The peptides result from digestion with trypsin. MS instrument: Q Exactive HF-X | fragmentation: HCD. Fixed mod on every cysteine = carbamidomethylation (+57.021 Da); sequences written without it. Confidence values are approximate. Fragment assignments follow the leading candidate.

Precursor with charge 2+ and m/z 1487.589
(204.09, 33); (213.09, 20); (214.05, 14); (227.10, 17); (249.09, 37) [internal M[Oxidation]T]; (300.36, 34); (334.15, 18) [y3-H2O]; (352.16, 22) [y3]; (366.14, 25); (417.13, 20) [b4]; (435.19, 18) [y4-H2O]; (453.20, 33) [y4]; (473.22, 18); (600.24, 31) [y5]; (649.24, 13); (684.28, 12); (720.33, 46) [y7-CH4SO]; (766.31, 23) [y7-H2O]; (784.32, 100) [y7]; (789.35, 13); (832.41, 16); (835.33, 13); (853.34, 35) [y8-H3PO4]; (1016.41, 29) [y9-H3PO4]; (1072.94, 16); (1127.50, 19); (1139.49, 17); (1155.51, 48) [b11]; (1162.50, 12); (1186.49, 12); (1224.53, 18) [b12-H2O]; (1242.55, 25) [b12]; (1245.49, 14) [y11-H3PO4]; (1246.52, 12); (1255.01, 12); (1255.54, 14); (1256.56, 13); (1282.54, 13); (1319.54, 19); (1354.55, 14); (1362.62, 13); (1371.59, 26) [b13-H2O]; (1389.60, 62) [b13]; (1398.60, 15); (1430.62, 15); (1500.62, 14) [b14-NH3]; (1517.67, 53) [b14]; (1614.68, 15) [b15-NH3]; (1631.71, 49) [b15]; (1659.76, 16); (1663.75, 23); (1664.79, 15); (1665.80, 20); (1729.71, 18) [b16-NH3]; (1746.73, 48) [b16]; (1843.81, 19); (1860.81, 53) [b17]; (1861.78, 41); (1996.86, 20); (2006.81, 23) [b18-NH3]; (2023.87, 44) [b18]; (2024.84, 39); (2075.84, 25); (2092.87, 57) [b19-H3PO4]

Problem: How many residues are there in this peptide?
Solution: Peptide length = 26 residues.

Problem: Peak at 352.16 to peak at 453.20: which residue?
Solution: The gap equals 101.04 and corresponds to threonine (T), which has a residue mass of 101.05.

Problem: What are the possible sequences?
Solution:
* DDGELGGNFLHSFQNDNYS[Phospho]PSM[Oxidation]TM[Oxidation]SV	confident, 99%

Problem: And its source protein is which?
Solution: Single-stranded DNA-binding protein 3 (SSBP3, Q9BWW4), residues 363 to 388.

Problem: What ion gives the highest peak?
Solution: m/z 784.32 is y7: the last 7 residues (PSMTMSV), charge 1+.